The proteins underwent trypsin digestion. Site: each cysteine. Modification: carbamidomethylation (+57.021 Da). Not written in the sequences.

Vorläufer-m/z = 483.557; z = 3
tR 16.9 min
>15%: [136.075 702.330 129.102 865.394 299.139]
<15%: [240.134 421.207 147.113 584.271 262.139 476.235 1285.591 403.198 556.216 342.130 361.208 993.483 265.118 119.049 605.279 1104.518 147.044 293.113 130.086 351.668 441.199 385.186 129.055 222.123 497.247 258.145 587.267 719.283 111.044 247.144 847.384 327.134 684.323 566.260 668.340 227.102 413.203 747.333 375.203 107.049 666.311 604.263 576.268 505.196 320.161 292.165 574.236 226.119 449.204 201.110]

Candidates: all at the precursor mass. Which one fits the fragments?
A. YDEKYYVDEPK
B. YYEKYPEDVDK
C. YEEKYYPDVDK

Final answer: B, YYEKYPEDVDK. The b and y ion matches total 2 for A, 14 for B and 6 for C.

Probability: 0.99
Ion assignments: 129.102 y1-H2O, 130.086 y1-NH3, 136.075 imm(Y), 147.113 y1, 227.102 int(PE), 240.134 int(EK-H2O), 258.145 int(EK), 262.139 y2, 265.118 int(YE-CO), 292.165 int(KY), 293.113 int(YE), 299.139 a2, 327.134 b2, 342.130 int(PED), 351.668 y6^2, 361.208 y3, 403.198 int(YEK-H2O), 421.207 int(YEK), 441.199 int(PEDV), 476.235 y4, 497.247 y8^2, 505.196 int(YPED), 566.260 b4-H2O, 584.271 b4, 587.267 y5-H2O, 605.279 y5, 684.323 y6-H2O, 702.330 y6, 747.333 b5, 847.384 y7-H2O, 865.394 y7, 993.483 y8, 1104.518 y9-H2O, 1285.591 y10